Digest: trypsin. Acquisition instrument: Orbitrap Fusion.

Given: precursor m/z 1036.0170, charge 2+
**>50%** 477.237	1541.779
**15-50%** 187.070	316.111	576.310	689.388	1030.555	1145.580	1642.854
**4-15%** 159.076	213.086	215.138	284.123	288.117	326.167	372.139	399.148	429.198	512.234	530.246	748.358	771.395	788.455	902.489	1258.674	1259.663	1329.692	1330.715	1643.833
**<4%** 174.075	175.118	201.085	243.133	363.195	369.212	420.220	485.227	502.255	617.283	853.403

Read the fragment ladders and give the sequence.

The precursor sits at m/z 1036.0170 with charge 2+, so the neutral mass is 2070.019 Da.

y ladder, read from the C-terminal end, beginning with water plus a proton (19.018):
y1 175.118: +156.100 = R
y3 363.195: +188.077 = a gap that could be G + M, or S + T
y4 420.220: +57.025 = G
y5 477.237: +57.017 = G
y6 576.310: +99.073 = V
y7 689.388: +113.078 = L/I
y8 788.455: +99.067 = V
y9 902.489: +114.034 = N
y10 1030.555: +128.066 = Q
y11 1145.580: +115.025 = D
y12 1258.674: +113.094 = L/I
y13 1329.692: +71.018 = A
y15 1541.779: +212.087 = a gap that could be D + P
Intact peptide (MH+) less the final y ion: 529.25 = a gap of unknown composition

b ions read from the N-terminal end; the starting point is a proton (1.007):
b ion 187.070: +186.063 = a gap that could be W, or A + D, or E + G
b ion 316.111: +129.041 = E
b ion 429.198: +113.087 = L/I
b ion 530.246: +101.048 = T

These singly charged ions give only part of the sequence: <gap 186.063>ELT<gap 212.087>ALDQNVLVGG<gap 188.077>R. Read L as L or I.

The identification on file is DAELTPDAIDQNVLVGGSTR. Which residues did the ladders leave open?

- DA: calculated 186.064, observed 186.063
- PD: calculated 212.080, observed 212.087
- ST: calculated 188.080, observed 188.077
Calculated mass 2070.023 Da; observed 2070.019 Da.

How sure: almost certain
Peak assignments: {"159.076": "a2", "175.118": "y1", "187.070": "b2", "201.085": "internal AE", "213.086": "internal PD", "215.138": "internal LT", "243.133": "internal EL", "284.123": "internal PDA", "288.117": "a3", "316.111": "b3", "363.195": "y3", "420.220": "y4", "429.198": "b4", "477.237": "y5", "512.234": "b5-H2O", "530.246": "b5", "576.310": "y6", "689.388": "y7", "771.395": "y15 2+", "788.455": "y8", "902.489": "y9", "1030.555": "y10", "1145.580": "y11", "1258.674": "y12", "1329.692": "y13", "1541.779": "y15"}